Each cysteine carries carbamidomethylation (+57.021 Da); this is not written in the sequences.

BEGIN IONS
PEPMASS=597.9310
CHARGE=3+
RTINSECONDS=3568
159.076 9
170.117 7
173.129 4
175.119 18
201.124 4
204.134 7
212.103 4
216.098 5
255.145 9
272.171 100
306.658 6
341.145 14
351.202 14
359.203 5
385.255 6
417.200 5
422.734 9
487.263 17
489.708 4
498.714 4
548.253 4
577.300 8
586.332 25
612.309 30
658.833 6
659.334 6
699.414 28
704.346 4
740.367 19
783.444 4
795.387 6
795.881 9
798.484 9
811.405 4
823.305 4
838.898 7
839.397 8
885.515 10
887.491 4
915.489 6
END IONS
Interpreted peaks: {"159.08": "b2", "175.12": "y1", "216.10": "internal SAG", "255.15": "y2-NH3", "272.17": "y2", "306.66": "y5++", "341.15": "internal PQD", "612.31": "y5", "740.37": "y7", "811.41": "y8", "823.31": "b8"}
Likeliest peptide: ASDDESFAASAGAPQDPR
Confidence in the match: probable, 90%
Molecular formula: C73H110N22O31
Calculated mass: 1790.7707 Da
Precursor error: +0.2 ppm
Matched intensity: 48%
Bond coverage: 7 of 17
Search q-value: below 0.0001
Source protein: N-acetylmuramoyl-L-alanine amidase (SPO2588, Q5LQA5)
Protein positions: 136-153
Protein's organism: Ruegeria pomeroyi
Observed mass: 1790.771 Da
Order not fixed by the main ion series: A1-S2, D3-A8, A9-S10, G12-A13, P14-D16

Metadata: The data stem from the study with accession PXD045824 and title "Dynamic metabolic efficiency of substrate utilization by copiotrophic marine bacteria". Species in the dataset: Alteromonas macleodii and Ruegeria pomeroyi DSS-3. Recorded for this sample: strain: DSS-3; material: cells; medium: acetate. Digestion enzyme: trypsin. Instrument: Orbitrap Fusion.